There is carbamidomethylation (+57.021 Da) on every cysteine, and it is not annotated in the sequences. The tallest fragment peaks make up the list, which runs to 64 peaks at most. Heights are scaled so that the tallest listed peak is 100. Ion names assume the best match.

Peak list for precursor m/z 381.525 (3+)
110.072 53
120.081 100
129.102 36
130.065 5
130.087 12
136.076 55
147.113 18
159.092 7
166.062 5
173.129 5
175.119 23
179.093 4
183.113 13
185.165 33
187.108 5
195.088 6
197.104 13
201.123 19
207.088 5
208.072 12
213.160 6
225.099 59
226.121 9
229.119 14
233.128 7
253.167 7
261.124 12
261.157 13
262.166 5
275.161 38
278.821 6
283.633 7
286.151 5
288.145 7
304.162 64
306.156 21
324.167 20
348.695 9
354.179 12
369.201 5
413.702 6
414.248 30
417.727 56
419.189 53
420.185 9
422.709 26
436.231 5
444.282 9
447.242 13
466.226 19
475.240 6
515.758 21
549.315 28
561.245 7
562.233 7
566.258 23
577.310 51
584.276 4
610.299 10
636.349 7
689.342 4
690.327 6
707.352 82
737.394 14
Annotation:
m/z 120.081: immonium F
m/z 707.352: b6-NH3
m/z 304.162: y2
m/z 136.076: immonium Y
m/z 419.189: y3
m/z 577.310: b5
m/z 414.248: b4
m/z 549.315: a5
m/z 175.119: y1
m/z 566.258: y4
m/z 354.179: b6-NH3(2+)
m/z 253.167: b2-NH3
m/z 283.633: y4(2+)
m/z 286.151: y2-H2O
Likeliest peptide: IRSGYFDER
How sure: firm, 99%
Calculated monoisotopic mass: 1141.5516 Da; Explained intensity: 43%; Backbone bonds with an ion: 5 of 8

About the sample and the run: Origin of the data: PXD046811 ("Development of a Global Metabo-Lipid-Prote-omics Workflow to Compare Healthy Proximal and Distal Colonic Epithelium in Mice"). Sample source (organism): Mus musculus. Experimental condition: genotype: wild type; health: healthy. The digesting enzyme was trypsin. Fragment spectra were generated by HCD and measured on Q Exactive HF-X.